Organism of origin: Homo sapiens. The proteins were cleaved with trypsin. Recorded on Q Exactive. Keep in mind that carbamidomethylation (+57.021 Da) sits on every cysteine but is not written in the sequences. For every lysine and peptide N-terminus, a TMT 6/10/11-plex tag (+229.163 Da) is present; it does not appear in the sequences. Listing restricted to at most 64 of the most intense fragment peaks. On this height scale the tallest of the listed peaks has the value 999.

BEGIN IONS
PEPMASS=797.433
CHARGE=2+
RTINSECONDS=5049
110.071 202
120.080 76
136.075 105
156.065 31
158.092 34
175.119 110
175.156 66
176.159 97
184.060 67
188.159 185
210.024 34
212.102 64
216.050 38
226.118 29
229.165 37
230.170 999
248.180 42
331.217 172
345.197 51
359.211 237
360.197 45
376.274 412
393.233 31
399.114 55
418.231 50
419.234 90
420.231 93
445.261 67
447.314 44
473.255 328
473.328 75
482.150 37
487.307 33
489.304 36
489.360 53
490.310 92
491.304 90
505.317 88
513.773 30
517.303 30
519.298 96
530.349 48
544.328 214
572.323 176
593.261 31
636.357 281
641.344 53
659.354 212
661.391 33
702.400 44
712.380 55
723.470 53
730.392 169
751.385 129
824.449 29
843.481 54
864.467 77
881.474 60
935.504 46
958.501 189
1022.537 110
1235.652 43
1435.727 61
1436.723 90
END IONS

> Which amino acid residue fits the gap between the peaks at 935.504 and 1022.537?
Subtraction gives 87.033, which matches the residue mass of serine (S) (87.032).

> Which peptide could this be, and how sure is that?
ENVSALDMEK
Reliability: 99%
Alternative assignments: none found

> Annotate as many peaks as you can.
[(376.274, "y1"), (505.317, "y2"), (636.357, "y3"), (751.385, "y4"), (864.467, "y5"), (935.504, "y6"), (1022.537, "y7"), (1235.652, "y9"), (359.211, "b1"), (473.255, "b2"), (572.323, "b3"), (659.354, "b4"), (730.392, "b5"), (843.481, "b6"), (958.501, "b7"), (487.307, "y2-H2O"), (641.344, "b4-H2O"), (712.380, "b5-H2O"), (331.217, "a1"), (445.261, "a2"), (544.328, "a3"), (702.400, "a5"), (230.170, "cleaved tag")]

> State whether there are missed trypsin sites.
No missed sites.

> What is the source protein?
Pinin (PNN, Q9H307), residues 447 to 456.

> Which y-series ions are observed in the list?
y1, y2, y3, y4, y5, y6, y7 and y9.